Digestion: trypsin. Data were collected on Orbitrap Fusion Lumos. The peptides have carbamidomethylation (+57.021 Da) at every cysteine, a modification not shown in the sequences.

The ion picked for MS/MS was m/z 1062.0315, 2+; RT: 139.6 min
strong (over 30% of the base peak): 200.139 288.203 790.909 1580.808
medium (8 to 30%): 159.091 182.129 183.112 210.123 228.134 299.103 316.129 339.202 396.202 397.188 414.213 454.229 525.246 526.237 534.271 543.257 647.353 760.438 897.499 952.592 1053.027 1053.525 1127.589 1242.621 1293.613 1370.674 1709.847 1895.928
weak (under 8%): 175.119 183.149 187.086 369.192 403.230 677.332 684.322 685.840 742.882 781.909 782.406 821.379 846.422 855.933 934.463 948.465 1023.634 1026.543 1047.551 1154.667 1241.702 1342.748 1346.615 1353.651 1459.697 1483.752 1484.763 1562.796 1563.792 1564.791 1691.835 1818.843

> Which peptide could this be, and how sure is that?
1. QVWEPLQDTEHLIMDLR (0.99)

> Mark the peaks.
1580.808 = y13, 288.203 = y2, 790.909 = y13++, 200.139 = a2, 1242.621 = y10, 228.134 = b2, 159.091 = W immonium, 1053.525 = prec-NH3++, 1127.589 = y9, 897.499 = y7, 1370.674 = y11, 397.188 = b3-NH3, 414.213 = b3, 525.246 = b4-H2O, 316.129 = internal-WE, 647.353 = y5, 1053.027 = prec-H2O++, 1709.847 = y14, 543.257 = b4, 210.123 = b2-H2O, 534.271 = y4, 1895.928 = y15, 760.438 = y6, 396.202 = b3-H2O, 454.229 = internal-PLQD, 339.202 = internal-PLQ, 1026.543 = y8, 175.119 = y1, 1484.763 = y12 M+1, 1353.651 = y11-NH3, 1483.752 = y12, 1564.791 = y13-NH3 M+1, 846.422 = y14-H2O++, 1563.792 = y13-NH3, 403.230 = y3, 1818.843 = b15-NH3, 782.406 = y13-H2O++ M+1, 677.332 = y11-NH3++, 948.465 = y15++, 685.840 = y11++, 1562.796 = y13-H2O, 1459.697 = b12-NH3, 684.322 = internal-PLQDTE, 781.909 = y13-H2O++, 1691.835 = y14-H2O
Probably co-isolated: LALQQDLTSMAPGLVIQAVR (2+, m/z 1062.59): 952.592 = y9, 1023.634 = y10, 1154.667 = y11, 1241.702 = y12, 1342.748 = y13